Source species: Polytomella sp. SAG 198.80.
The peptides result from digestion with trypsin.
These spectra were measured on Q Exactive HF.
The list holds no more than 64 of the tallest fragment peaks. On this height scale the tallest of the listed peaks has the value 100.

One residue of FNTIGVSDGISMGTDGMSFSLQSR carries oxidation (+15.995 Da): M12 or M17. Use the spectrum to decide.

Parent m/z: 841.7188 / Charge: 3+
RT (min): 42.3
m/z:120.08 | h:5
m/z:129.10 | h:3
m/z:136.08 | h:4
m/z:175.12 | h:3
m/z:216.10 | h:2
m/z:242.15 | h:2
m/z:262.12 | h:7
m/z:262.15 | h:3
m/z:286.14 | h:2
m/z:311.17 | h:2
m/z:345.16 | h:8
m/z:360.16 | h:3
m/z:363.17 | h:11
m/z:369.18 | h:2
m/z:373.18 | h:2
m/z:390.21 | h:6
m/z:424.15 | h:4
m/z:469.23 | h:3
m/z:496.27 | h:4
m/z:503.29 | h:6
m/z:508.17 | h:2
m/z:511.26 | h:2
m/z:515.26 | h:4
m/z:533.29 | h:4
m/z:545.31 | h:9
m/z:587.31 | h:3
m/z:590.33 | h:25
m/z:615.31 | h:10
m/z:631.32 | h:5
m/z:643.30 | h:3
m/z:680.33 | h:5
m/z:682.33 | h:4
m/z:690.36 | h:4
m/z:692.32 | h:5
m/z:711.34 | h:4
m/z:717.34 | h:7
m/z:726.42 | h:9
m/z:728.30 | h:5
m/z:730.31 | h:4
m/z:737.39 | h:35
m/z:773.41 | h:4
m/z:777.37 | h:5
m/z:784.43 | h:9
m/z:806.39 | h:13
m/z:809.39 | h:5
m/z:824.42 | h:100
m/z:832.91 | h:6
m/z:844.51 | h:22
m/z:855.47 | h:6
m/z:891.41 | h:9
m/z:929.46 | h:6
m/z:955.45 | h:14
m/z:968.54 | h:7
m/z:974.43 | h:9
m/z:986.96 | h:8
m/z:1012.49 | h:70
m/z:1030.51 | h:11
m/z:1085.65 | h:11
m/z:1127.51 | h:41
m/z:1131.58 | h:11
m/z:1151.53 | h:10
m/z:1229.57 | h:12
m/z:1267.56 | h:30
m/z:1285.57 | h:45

Localization to M12 is in line with y9 at 1012.49, y10 at 1127.51 and y12 at 1285.57; localization to M17 is not. M12 is the site: FNTIGVSDGISM[Oxidation]GTDGMSFSLQSR.

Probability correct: 99%
Fragment matches: immonium F = 120.08; y1 = 175.12; internal-NT = 216.10; internal-LQ = 242.15; b2 = 262.12; y2 = 262.15; internal-DGI = 286.14; b3-H2O = 345.16; b3 = 363.17; y3-NH3 = 373.18; y3 = 390.21; y8-H2O^2+ = 469.23; y4 = 503.29; b5-H2O = 515.26; y5 = 590.33; b6-NH3 = 615.31; y12^2+ = 643.30; y6 = 737.39; y7 = 824.42; b9 = 891.41; y8 = 955.45; y19-H2O^2+ = 986.96; y9 = 1012.49; y10 = 1127.51; y12-H2O = 1267.56; y12 = 1285.57